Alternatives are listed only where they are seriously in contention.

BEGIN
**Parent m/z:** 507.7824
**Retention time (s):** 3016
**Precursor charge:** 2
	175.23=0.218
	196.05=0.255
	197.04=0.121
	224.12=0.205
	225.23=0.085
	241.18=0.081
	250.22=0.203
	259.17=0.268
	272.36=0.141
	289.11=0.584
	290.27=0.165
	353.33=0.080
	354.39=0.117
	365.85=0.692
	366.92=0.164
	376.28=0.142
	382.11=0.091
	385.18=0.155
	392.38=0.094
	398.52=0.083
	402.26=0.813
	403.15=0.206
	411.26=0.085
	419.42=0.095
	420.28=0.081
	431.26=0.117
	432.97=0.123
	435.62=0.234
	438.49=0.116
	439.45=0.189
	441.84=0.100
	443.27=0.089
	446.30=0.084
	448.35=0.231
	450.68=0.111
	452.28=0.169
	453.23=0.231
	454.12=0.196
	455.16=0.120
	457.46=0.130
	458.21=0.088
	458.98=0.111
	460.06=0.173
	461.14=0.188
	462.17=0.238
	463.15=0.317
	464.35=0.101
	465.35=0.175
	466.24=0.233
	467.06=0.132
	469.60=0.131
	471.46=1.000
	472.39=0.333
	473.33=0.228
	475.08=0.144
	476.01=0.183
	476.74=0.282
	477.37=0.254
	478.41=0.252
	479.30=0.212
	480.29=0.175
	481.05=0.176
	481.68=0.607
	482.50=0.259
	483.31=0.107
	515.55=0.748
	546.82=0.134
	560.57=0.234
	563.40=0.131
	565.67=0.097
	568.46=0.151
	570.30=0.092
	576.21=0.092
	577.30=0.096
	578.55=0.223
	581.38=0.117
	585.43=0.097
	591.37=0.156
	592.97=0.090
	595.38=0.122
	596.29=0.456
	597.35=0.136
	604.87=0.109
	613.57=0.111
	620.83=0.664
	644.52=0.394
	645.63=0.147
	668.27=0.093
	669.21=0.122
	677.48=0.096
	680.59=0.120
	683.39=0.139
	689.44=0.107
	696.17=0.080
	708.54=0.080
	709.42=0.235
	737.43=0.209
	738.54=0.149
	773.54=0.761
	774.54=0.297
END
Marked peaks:
y1 175.23
y2 289.11
b3-H2O 353.33
y3 402.26
y3+i 403.15
y4 515.55
b5-H2O 595.38
b5 613.57
y5 644.52
y5+i 645.63
b6-H2O 708.54
y6 773.54
y6+i 774.54
Potential peptides: {"QLEELLNR": "99%"}
Modified residues: none
Elemental formula: C43H75N13O15
Calculated monoisotopic mass: 1013.5506 Da
Error: -0.3 ppm
Explained intensity: 22%
Bonds covered: 6 of 7
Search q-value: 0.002
Order taken from the database: Q1-L2

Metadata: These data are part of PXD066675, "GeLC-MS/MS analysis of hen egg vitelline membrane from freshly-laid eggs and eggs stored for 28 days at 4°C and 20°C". Derived from Gallus gallus. Conditions of this sample: strain: Lohmann Tradition laying hens; material: egg vitelline membrane; time: 28 days storage; treatment: storage at 20 °C. The protease used was trypsin. These spectra were measured on LTQ Orbitrap Velos. The fragment scans are low resolution (about ±0.5 m/z).